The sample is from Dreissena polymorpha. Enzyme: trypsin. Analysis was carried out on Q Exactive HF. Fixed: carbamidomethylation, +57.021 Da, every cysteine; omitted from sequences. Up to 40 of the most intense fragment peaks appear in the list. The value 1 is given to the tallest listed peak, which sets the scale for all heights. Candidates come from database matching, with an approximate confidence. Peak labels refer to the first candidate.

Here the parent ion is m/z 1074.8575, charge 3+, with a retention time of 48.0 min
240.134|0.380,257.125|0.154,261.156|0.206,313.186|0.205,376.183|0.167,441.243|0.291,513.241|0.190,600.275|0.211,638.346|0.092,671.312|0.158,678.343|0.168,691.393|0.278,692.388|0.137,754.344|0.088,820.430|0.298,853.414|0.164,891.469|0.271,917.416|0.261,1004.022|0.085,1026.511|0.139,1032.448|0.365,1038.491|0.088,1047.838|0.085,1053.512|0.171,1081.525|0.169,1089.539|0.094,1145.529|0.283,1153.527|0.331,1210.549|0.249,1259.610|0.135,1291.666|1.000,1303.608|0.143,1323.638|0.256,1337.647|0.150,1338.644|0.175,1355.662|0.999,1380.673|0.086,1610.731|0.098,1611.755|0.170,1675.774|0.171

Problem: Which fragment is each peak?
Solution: y4++ at 257.125, y2 at 261.156, b3 at 313.186, y3 at 376.183, b4 at 441.243, y4 at 513.241, y5 at 600.275, y6 at 671.312, y12++ at 678.343, b6 at 691.393, y7-CH4SO at 754.344, b7 at 820.430, y8-CH4SO at 853.414, b8 at 891.469, y8 at 917.416, y19-H2O++ at 1026.511, y9 at 1032.448, b9 at 1038.491, precursor-CH4SO+++ at 1053.512, y10-CH4SO at 1081.525, b10-CH4SO at 1089.539, y10 at 1145.529, b10 at 1153.527, b11 at 1210.549, y12-CH4SO at 1291.666, b24-NH3++ at 1303.608, b12 at 1323.638, y12-H2O at 1337.647, y12-NH3 at 1338.644, y12 at 1355.662, b13 at 1380.673, b15 at 1610.731

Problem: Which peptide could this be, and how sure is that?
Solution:
* LAQQLHEAM(+15.99)DGLGTEEKPIIDVM(+15.99)ASHDNK (very strong, 99%)